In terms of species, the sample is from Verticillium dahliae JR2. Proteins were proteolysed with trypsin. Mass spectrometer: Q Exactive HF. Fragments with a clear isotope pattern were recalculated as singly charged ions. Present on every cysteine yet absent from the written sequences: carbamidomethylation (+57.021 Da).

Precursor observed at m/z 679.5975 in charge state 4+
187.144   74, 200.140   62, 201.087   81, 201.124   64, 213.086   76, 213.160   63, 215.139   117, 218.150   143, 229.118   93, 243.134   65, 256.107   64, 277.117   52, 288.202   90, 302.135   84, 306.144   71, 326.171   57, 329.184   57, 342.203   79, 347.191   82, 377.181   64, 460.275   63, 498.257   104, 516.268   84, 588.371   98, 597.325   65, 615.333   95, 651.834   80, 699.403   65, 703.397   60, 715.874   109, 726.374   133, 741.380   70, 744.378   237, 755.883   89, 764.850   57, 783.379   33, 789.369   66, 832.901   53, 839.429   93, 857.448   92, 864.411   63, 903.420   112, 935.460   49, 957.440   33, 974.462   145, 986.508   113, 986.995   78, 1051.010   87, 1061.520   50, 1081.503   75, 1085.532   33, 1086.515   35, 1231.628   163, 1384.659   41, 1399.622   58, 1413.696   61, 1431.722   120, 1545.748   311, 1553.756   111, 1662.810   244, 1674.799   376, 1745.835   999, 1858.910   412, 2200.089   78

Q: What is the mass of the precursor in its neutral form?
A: In daltons, 2714.361, from (m/z − 1.00728) × 4.

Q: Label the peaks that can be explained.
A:
TL-CO internal 187.144
y2-H2O 200.140
AE internal 201.087
y2-NH3 201.124
LV internal 213.160
TL internal 215.139
y2 218.150
VE internal 229.118
EL internal 243.134
b3 302.135
y3-H2O 329.184
LVE internal 342.203
y3 347.191
y4 460.275
b5-H2O 498.257
b5 516.268
y5 588.371
b6-H2O 597.325
b6 615.333
y12++ 651.834
y6 703.397
y13++ 715.874
b7-H2O 726.374
b7 744.378
b8 857.448
y16-H2O++ 864.411
y18++ 986.508
y19++ 1051.010
y11 1231.628
b13 1413.696
y14 1545.748
y15 1674.799
y16 1745.835
y17 1858.910
y20 2200.089

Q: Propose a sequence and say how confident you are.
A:
1) TAETLVELLAEDQAGAERDDKLEAK (confidence 99%)

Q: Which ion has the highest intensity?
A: m/z 1745.835, ion y16, the last 16 residues (AEDQAGAERDDKLEAK), charge 1+.